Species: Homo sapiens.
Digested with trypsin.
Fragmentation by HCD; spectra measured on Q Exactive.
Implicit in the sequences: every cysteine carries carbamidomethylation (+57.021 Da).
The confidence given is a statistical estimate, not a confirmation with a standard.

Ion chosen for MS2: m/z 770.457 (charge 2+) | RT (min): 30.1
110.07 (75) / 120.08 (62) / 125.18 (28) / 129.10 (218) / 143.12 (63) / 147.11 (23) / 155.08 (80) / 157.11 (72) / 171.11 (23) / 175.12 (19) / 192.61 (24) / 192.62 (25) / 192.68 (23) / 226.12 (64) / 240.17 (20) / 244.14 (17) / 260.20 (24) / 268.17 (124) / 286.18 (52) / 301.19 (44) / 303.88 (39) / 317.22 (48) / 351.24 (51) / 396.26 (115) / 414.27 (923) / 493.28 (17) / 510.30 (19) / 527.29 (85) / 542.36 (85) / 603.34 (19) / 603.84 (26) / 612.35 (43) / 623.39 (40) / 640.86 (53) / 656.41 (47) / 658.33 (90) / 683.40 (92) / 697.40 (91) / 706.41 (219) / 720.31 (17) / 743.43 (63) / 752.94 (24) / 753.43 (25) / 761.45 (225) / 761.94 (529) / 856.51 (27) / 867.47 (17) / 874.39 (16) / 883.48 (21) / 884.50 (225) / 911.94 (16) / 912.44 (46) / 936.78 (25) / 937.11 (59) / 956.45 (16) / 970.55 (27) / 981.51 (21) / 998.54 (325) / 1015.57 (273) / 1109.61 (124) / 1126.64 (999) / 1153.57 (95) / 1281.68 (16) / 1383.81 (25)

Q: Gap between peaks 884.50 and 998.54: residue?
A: Difference 114.04, in line with asparagine (N) (residue mass 114.04).

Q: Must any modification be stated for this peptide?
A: No modification to report.

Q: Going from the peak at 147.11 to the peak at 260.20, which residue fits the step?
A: The difference is 113.09, which corresponds to leucine or isoleucine (L/I), residue mass 113.08.

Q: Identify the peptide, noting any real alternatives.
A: RQLEMILNKPGLK
ID confidence: 99%

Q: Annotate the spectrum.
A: 147.11 y1 +K | 260.20 y2 +L | 317.22 y3 +G | 414.27 y4 +P | 542.36 y5 +K | 656.41 y6 +N | 1383.81 y12 | 527.29 b4 | 658.33 b5 +M | 884.50 b7 +IL | 998.54 b8 +N | 1126.64 b9 +K | 612.35 b10(2+) +P | 640.86 b11(2+) +G | 697.40 b12(2+) +L | 129.10 y1-H2O | 396.26 y4-H2O | 683.40 y12-H2O(2+) | 867.47 b7-NH3 | 981.51 b8-NH3 | 1109.61 b9-NH3 | 603.34 b10-H2O(2+) | 603.84 b10-NH3(2+) | 856.51 a7 | 970.55 a8 | 761.45 prec-H2O(2+) | 761.94 prec-NH3(2+) | 143.12 internal GL-CO | 155.08 internal PG | 171.11 internal GL | 268.17 internal PGL

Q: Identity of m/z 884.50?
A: The ion observed at m/z 884.50 is b7. It represents the first 7 residues (RQLEMIL), charge 1+.

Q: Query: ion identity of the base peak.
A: For m/z 1126.64, the assignment is b9: the first 9 residues (RQLEMILNK), charge 1+.

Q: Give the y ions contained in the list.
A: y1, y2, y3, y4, y5, y6 and y12.

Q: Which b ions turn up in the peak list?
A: b4, b5, b7, b8, b9, b10, b11 and b12.